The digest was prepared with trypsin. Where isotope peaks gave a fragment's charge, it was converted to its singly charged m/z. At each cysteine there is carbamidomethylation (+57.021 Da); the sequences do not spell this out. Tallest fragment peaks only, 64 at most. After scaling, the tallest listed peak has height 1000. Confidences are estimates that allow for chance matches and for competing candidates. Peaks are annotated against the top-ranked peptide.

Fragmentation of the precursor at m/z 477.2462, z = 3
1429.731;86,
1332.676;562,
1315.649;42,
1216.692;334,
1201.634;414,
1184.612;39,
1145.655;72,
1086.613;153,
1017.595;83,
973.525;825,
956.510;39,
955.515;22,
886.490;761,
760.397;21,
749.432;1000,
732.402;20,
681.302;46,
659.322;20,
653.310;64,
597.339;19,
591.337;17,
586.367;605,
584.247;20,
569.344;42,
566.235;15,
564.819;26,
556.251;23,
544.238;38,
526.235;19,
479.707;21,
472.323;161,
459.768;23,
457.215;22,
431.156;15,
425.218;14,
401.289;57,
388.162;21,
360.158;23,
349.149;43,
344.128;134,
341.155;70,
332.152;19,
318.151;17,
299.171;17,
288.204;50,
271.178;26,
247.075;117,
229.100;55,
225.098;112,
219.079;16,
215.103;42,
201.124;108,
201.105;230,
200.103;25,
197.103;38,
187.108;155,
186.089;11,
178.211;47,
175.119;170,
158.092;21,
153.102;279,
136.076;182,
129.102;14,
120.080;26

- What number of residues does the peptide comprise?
  Residues: 12.

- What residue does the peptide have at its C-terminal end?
  Arginine (R).

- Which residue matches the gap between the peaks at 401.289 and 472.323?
  Gap 71.034: alanine (A), residue mass 71.037.

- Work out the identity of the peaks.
  * 175.119 = y(1)+
* 288.204 = y(2)+
* 401.289 = y(3)+
* 472.323 = y(4)+
* 586.367 = y(5)+
* 749.432 = y(6)+
* 886.490 = y(7)+
* 973.525 = y(8)+
* 1086.613 = y(9)+
* 1201.634 = y(10)+
* 1332.676 = y(11)+
* 229.100 = b(2)+
* 344.128 = b(3)+
* 457.215 = b(4)+
* 544.238 = b(5)+
* 681.302 = b(6)+
* 341.155 = b(6)++
* 479.707 = b(8)++
* 158.092 = y(1)-NH3+
* 271.178 = y(2)-NH3+
* 569.344 = y(5)-NH3+
* 732.402 = y(6)-NH3+
* 955.515 = y(8)-H2O+
* 1184.612 = y(10)-NH3+
* 1315.649 = y(11)-NH3+
* 526.235 = b(5)-H2O+
* 332.152 = b(6)-H2O++
* 201.105 = a(2)+
* 653.310 = a(6)+
* 1429.731 = p+
* 186.089 = NA internal
* 197.103 = SH-CO internal
* 201.124 = IS internal
* 219.079 = MD-CO internal
* 225.098 = SH internal
* 247.075 = MD internal
* 299.171 = NAL internal
* 349.149 = YNA internal
* 360.158 = MDI internal
* 388.162 = SHY internal
* 136.076 = immonium Y

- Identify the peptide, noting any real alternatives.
  PMDISHYNALLR (99%)

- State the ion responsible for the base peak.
  The annotation at m/z 749.432 is y(6)+, which stands for the last 6 residues (YNALLR), charge 1+.

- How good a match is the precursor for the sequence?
  The error is -1.1 ppm relative to the theoretical m/z of 477.2467.

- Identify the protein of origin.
  SFRICE_009650 (SFRICE_009650, A0A2H1WV81, Spodoptera frugiperda), residues 135 to 146; number of other genes with the same peptide: 2.

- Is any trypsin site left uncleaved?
  Count: 0.